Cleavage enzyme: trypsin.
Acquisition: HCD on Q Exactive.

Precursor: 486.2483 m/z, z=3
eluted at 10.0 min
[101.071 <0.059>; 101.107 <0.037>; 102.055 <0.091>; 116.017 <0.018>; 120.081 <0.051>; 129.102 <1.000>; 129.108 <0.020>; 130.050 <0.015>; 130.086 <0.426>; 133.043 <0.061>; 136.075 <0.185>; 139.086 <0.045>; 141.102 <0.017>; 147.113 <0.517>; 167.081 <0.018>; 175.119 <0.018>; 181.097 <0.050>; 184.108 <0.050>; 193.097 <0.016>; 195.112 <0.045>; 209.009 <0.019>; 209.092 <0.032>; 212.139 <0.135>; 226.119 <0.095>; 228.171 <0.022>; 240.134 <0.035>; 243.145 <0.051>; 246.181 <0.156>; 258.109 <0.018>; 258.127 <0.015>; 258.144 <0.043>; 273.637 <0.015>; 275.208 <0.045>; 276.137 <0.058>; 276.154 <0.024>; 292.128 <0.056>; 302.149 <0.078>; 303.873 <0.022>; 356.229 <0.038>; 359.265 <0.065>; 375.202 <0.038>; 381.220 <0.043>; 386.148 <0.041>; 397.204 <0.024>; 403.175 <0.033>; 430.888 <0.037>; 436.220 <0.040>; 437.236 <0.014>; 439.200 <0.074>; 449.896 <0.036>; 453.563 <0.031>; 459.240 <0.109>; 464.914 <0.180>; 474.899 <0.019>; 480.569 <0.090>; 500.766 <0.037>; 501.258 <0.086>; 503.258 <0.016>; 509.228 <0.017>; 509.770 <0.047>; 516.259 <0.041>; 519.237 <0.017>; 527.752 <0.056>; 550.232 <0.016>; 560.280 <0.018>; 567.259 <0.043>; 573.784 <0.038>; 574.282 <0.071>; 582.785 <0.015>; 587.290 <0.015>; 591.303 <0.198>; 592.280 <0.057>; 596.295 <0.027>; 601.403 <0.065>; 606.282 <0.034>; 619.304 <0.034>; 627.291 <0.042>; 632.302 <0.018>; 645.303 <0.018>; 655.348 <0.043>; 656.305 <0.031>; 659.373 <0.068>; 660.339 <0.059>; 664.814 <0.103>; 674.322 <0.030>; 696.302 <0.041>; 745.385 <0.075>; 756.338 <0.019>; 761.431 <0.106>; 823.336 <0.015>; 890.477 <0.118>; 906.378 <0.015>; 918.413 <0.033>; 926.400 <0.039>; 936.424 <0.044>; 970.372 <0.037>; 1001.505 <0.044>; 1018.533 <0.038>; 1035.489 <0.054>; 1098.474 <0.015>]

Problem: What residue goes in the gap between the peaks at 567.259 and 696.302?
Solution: Difference 129.043, in line with glutamate (E) (residue mass 129.043).

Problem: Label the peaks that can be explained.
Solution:
y1-H2O: 129.102
y1: 147.113
y1-NH3: 130.086
y9++: 591.303
imm(Y): 136.075
prec-CH4SO+++: 464.914
y2: 246.181
b2-CH4SO: 212.139
y7: 890.477
y6: 761.431
imm(E): 102.055
prec-NH3+++: 480.569
y8-NH3++: 501.258
b3: 439.200
y3: 359.265
y5: 601.403
imm(C(cam)): 133.043
imm(Q): 101.071
b2: 276.137
y8++: 509.770
y8-NH3: 1001.505
y6++: 381.220
b4: 567.259
y10++: 655.348
int. C(cam)NKI: 516.259
b5: 696.302
b3-CH4SO: 375.202
y8: 1018.533
int. NKI: 356.229
b7: 970.372
y8-H2O++: 500.766
imm(K): 101.107
b9++: 606.282
int. C(cam)NK: 403.175
y2-H2O: 228.171
b5-CH4SO: 632.302
b4-NH3: 550.232
b4-CH4SO: 503.258
b2-H2O: 258.127
b8: 1098.474
b7-CH4SO: 906.378
y9-NH3++: 582.785
y10+++: 437.236

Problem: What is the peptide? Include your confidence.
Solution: M(ox)KYQEC(cam)NKIVK - 0.99